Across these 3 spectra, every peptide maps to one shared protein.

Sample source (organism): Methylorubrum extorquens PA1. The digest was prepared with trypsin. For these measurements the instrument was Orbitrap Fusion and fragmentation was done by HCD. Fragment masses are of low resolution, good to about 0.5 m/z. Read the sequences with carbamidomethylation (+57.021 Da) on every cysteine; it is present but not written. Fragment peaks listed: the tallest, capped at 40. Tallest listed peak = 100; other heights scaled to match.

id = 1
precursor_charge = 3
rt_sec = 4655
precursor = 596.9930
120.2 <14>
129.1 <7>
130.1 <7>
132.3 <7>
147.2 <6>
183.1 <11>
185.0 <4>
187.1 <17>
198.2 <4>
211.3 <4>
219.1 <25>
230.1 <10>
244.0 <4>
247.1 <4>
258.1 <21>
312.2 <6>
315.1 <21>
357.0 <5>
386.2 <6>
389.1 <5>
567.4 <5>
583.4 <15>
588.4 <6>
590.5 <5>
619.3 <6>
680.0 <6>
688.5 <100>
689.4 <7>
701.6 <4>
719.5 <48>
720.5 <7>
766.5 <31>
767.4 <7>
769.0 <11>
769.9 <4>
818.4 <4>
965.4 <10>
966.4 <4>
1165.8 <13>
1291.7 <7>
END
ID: AWGVPITVFVERETGK - confident
Peak assignments:
120.2: imm F
129.1: y1-H2O
130.1: y1-NH3
147.2: y1
187.1: y2-NH3
230.1: a2
258.1: b2
315.1: b3
386.2: a4
583.4: y10 2+
590.5: y5
688.5: y12 2+
719.5: y6
720.5: y6 isotope
766.5: y14 2+
818.4: y7
965.4: y8
966.4: y8 isotope
1165.8: y10

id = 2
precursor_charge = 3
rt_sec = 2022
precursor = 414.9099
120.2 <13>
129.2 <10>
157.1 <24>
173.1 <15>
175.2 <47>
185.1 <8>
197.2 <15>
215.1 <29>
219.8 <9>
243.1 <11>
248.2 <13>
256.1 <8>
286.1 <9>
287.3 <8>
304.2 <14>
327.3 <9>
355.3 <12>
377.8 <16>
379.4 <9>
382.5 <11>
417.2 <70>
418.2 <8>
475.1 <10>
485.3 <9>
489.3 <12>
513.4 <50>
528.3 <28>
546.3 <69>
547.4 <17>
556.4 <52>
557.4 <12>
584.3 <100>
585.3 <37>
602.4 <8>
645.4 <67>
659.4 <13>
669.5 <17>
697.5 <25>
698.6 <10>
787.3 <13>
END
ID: RVVTGALEIER - confident
Peak assignments:
129.2: a1
157.1: y1-H2O
175.2: y1
248.2: b5-H2O 2+
256.1: b2
286.1: y2-H2O
304.2: y2
327.3: a3
355.3: b3
417.2: y3
418.2: y3 isotope
485.3: y9-H2O 2+ or a5
513.4: b5
528.3: y4-H2O
546.3: y4
547.4: y4 isotope
584.3: b6
585.3: b6 isotope
659.4: y5
697.5: b7
698.6: b7 isotope
787.3: y7

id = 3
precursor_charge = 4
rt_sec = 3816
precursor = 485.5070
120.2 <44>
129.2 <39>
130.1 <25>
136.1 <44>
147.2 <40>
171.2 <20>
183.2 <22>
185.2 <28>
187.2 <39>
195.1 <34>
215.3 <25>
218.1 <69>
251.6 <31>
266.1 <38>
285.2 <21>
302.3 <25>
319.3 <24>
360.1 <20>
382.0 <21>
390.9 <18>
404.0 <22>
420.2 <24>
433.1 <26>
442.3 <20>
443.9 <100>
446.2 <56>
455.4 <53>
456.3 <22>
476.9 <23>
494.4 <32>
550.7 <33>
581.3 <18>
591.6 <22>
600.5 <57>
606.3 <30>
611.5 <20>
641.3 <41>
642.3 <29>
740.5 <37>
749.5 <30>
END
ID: GHAPYDVVLTHGFVLDAK - confident
Peak assignments:
120.2: imm F
136.1: imm Y
147.2: y1
195.1: b2
218.1: y2
266.1: b3
420.2: b8 2+
443.9: y8 2+
446.2: y4
476.9: b9 2+
494.4: y9 2+
550.7: y10 2+
600.5: y11 2+
641.3: b6
740.5: b7
749.5: y7

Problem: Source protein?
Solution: Isoleucine--tRNA ligase (ileS, A0AAX3WNY5).

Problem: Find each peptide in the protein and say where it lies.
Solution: AWGVPITVFVERETGK (513-528), GHAPYDVVLTHGFVLDAK (639-656), RVVTGALEIER (871-881).

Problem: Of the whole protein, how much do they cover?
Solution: Sequence coverage: 45/991 residues, 5%.